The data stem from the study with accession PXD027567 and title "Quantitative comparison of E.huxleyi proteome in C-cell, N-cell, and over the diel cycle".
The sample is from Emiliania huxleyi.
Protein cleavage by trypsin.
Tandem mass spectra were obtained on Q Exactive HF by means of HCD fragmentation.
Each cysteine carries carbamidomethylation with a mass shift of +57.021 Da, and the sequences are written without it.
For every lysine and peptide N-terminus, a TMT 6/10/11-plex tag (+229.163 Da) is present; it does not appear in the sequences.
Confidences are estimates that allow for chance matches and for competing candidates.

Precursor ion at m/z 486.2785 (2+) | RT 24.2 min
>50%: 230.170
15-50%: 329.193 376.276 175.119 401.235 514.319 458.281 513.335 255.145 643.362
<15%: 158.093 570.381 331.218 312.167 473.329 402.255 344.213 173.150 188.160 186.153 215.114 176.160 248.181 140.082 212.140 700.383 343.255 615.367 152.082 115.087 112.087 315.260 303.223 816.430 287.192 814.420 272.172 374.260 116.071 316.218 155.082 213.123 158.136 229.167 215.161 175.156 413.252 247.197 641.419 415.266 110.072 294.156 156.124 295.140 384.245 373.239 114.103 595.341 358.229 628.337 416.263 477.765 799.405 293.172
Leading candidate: NGLEGPR
Conf.: very high, 99%
Competing matches: none
Formula: C38[13C]4H71N12[15N]O13
Share of listed intensity explained: 51%
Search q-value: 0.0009
Source protein: fructose-bisphosphate aldolase (EHUX00137_LOCUS43421, A0A6T0BKL7)
Protein's organism: Emiliania huxleyi
Neutral mass: 970.542 Da
Fragment matches:
112.087	imm(R-NH3)
158.093	y1-NH3
175.119	y1
230.170	cleaved tag
255.145	y2-NH3
272.172	y2
312.167	y3-NH3
316.218	a1
329.193	y3
344.213	b1
373.239	a2
401.235	b2
477.765	prec-NH3^2
514.319	b3
615.367	a4
628.337	y6
643.362	b4
700.383	b5